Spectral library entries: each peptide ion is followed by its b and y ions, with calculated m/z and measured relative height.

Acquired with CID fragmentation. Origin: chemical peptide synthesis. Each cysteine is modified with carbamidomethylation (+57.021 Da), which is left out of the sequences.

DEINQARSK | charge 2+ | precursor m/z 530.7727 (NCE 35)
(234.145,6) <y_2>
(245.077,42) <b_2>
(295.174,8) <y_5++>
(352.196,15) <y_6++>
(358.161,9) <b_3>
(390.246,13) <y_3>
(408.738,87) <y_7++>
(414.204,3) <b_7++>
(457.720,9) <b_8++>
(461.283,33) <y_4>
(472.204,14) <b_4>
(473.259,100) <y_8++>
(589.342,43) <y_5>
(600.262,17) <b_5>
(671.299,1) <b_6>
(703.385,79) <y_6>
(816.469,13) <y_7>
(827.401,17) <b_7>
(914.433,13) <b_8>

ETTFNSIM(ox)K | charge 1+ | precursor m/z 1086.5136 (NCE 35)
(332.145,7) <b_3>
(407.232,32) <y_3>
(479.214,8) <b_4>
(494.264,75) <y_4>
(593.257,36) <b_5>
(608.307,77) <y_5>
(680.289,34) <b_6>
(755.376,66) <y_6>
(793.373,70) <b_7>
(856.423,81) <y_7>
(940.408,28) <b_8>
(957.471,100) <y_8>

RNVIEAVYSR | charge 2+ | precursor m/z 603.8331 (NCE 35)
(175.119,2) <y_1>
(262.151,1) <y_2>
(271.151,2) <b_2>
(298.164,1) <y_5++>
(306.677,1) <b_5++>
(342.195,2) <b_6++>
(370.220,2) <b_3>
(391.730,1) <b_7++>
(419.227,1) <y_7++>
(425.214,3) <y_3>
(473.261,1) <b_8++>
(483.304,4) <b_4>
(516.777,1) <b_9++>
(524.283,2) <y_4>
(595.320,100) <y_5>
(612.346,13) <b_5>
(683.383,8) <b_6>
(724.362,6) <y_6>
(782.452,24) <b_7>
(837.446,7) <y_7>
(936.515,8) <y_8>
(945.515,12) <b_8>
(1032.547,9) <b_9>
(1050.558,20) <y_9>

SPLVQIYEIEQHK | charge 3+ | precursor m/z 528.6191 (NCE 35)
(185.092,12) <b_2>
(206.619,1) <y_3++>
(271.140,3) <y_4++>
(284.172,3) <y_2>
(298.176,11) <b_3>
(327.682,5) <y_5++>
(392.203,5) <y_6++>
(397.245,9) <b_4>
(412.230,5) <y_3>
(541.273,10) <y_4>
(594.306,43) <y_9++>
(638.387,12) <b_6>
(643.841,86) <y_10++>
(654.357,10) <y_5>
(700.383,100) <y_11++>
(719.372,7) <b_12++>
(748.909,17) <y_12++>
(783.400,10) <y_6>
(801.451,3) <b_7>
(930.493,6) <b_8>
(946.463,5) <y_7>
(1043.577,1) <b_9>
(1059.547,3) <y_8>
(1172.620,1) <b_10>
(1187.605,1) <y_9>
(1286.674,1) <y_10>

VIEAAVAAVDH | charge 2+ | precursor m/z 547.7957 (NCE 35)
(156.077,2) <y_1>
(213.160,24) <b_2>
(271.104,8) <y_2>
(306.161,1) <y_6++>
(342.202,12) <b_3>
(370.172,24) <y_3>
(377.198,1) <y_8++>
(413.239,17) <b_4>
(441.209,65) <y_4>
(484.277,37) <b_5>
(498.261,5) <y_10++>
(512.246,70) <y_5>
(583.345,38) <b_6>
(611.315,49) <y_6>
(654.382,50) <b_7>
(682.352,32) <y_7>
(725.419,23) <b_8>
(753.389,35) <y_8>
(824.488,9) <b_9>
(882.432,100) <y_9>
(939.515,11) <b_10>
(995.516,1) <y_10>